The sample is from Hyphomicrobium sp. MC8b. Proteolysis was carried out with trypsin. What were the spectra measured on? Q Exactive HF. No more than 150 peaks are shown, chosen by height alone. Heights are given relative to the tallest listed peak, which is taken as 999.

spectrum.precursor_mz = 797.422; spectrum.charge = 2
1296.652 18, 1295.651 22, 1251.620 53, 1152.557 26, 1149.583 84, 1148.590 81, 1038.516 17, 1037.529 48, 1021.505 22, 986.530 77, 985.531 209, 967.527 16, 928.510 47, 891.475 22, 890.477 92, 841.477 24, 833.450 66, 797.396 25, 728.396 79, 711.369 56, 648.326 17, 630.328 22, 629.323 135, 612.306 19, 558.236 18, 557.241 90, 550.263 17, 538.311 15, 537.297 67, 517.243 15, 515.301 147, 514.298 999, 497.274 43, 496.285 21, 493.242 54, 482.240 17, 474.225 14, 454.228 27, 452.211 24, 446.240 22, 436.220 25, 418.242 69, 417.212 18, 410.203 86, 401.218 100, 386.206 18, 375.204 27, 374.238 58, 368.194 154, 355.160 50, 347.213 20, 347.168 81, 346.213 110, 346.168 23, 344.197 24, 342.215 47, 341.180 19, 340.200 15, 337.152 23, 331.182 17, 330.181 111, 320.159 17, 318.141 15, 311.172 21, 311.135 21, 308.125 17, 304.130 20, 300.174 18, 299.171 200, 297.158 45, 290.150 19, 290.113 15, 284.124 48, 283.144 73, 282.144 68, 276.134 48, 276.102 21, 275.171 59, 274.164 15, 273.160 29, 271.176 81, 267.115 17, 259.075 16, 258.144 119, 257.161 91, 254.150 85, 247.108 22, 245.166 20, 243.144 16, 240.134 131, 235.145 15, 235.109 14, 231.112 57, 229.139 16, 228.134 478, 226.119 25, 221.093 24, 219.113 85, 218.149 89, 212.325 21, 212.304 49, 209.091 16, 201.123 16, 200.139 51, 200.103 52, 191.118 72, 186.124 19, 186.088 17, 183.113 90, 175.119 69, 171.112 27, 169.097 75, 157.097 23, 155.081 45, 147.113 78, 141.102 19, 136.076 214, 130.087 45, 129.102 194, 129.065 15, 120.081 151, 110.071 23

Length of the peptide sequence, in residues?
It has 16 residues.

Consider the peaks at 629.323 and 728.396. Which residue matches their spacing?
Taking the difference yields 99.073, in agreement with valine (V), residue mass 99.068.

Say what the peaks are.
{"147.11": "y1", "275.17": "y2", "514.30": "y5", "629.32": "y6", "728.40": "y7", "841.48": "y8", "928.51": "y9", "985.53": "y10", "1148.59": "y11", "1295.65": "y12", "129.07": "b2", "228.13": "b3", "299.17": "b4", "446.24": "b5", "129.10": "y1-H2O", "130.09": "y1-NH3", "257.16": "y2-H2O", "258.14": "y2-NH3", "497.27": "y5-NH3", "711.37": "y7-NH3", "967.53": "y10-H2O", "200.14": "a3", "271.18": "a4", "418.24": "a5", "141.10": "int(PA-CO)", "157.10": "int(GV)", "169.10": "int(PA)", "171.11": "int(VA)", "183.11": "int(SL-H2O)", "191.12": "int(AF-CO)", "200.10": "int(AQ)", "201.12": "int(SL)", "219.11": "int(AF)", "221.09": "int(YG)", "240.13": "int(PAA)", "284.12": "int(DPA)", "290.11": "int(YGS-H2O)", "308.13": "int(YGS)", "355.16": "int(DPAA)", "368.19": "int(PAAQ)", "375.20": "int(GVAF)", "120.08": "Imm-F", "136.08": "Imm-Y", "229.14": "b3 isotope", "300.17": "b4 isotope", "515.30": "y5 isotope", "630.33": "y6 isotope", "986.53": "y10 isotope", "1149.58": "y11 isotope", "1296.65": "y12 isotope"}

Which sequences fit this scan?
AGVAFYGSLVDPAAQK (90%)

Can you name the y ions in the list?
y1, y2, y5, y6, y7, y8, y9, y10, y11 and y12.